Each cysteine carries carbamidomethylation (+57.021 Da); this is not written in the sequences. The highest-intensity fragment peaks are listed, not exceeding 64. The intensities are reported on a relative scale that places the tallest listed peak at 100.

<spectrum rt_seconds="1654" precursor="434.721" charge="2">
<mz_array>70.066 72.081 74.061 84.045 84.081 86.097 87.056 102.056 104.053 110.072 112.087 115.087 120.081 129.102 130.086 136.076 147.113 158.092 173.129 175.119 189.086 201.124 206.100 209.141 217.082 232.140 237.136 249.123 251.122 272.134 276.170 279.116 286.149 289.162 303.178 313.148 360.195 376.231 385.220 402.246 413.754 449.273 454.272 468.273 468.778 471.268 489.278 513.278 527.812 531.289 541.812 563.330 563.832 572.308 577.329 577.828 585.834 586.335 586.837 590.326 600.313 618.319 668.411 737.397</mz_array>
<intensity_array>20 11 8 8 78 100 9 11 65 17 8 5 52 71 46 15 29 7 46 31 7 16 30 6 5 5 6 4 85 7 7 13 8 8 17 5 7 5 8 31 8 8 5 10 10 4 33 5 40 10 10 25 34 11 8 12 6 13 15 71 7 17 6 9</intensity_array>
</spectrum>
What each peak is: V immonium at 72.081, T immonium at 74.061, M immonium at 104.053, R-NH3 immonium at 112.087, F immonium at 120.081, y1-NH3 at 158.092, y1 at 175.119, y2 at 232.140, a2 at 251.122, b2 at 279.116, y3-NH3 at 286.149, y3 at 303.178, y7-H2O 2+ at 360.195, y4-NH3 at 385.220, y4 at 402.246, y5-H2O at 471.268, y5 at 489.278, y6 at 590.326, y7 at 737.397
Leading candidate: MFTSVAGR - almost certain, 99%
Mods: none; Chemical formula: C37H61N11O11S; Bonds covered: 7 of 7; Protein: 3-ketoacyl-CoA reductase (fabG, Q0REB9); Position in protein: 14-21; Measured neutral mass: 867.427 Da; Cleavage: one end was not made by the enzyme; Stretches of unproven order: none

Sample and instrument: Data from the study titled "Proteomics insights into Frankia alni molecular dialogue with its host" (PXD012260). The analysed material came from Frankia alni ACN14a. Experimental condition: strain: ACN14a. Protease used: trypsin. Recorded on Q Exactive.